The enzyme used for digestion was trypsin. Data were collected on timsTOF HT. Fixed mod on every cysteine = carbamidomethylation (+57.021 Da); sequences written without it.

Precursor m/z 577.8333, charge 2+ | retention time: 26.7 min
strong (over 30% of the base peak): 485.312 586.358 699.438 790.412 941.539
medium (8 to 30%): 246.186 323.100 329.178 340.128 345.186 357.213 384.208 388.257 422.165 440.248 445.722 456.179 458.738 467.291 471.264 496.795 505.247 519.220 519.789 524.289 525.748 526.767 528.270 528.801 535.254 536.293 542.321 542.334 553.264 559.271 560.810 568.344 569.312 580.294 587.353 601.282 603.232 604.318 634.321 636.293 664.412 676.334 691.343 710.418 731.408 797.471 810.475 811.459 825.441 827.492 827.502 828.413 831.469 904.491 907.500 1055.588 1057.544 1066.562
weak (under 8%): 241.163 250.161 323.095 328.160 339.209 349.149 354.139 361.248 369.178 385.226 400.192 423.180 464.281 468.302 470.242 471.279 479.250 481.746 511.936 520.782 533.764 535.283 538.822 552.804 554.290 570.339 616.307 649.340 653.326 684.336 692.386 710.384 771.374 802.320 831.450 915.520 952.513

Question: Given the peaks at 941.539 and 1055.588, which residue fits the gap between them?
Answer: Taking the difference yields 114.049, in agreement with asparagine (N), residue mass 114.043.

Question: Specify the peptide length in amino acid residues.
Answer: Number of residues: 11.

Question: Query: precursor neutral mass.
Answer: Taking the proton mass 1.00728 off the m/z and then multiplying by 2 gives 1153.652 Da.

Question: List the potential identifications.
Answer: VNNQLTPGIAK (very high)

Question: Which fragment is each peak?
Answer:
  388.257 y(4)
  485.312 y(5)
  586.358 y(6)
  699.438 y(7)
  827.502 y(8)
  941.539 y(9)
  471.279 y(9)^2+
  1055.588 y(10)
  328.160 b(3)
  569.312 b(5)
  568.344 y(6)-18
  810.475 y(8)-17
  519.789 y(10)-17^2+
  653.326 b(6)-17

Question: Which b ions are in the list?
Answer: b3 and b5.

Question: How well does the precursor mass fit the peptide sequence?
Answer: By calculation the m/z is 577.8300, which means an error of +5.6 ppm.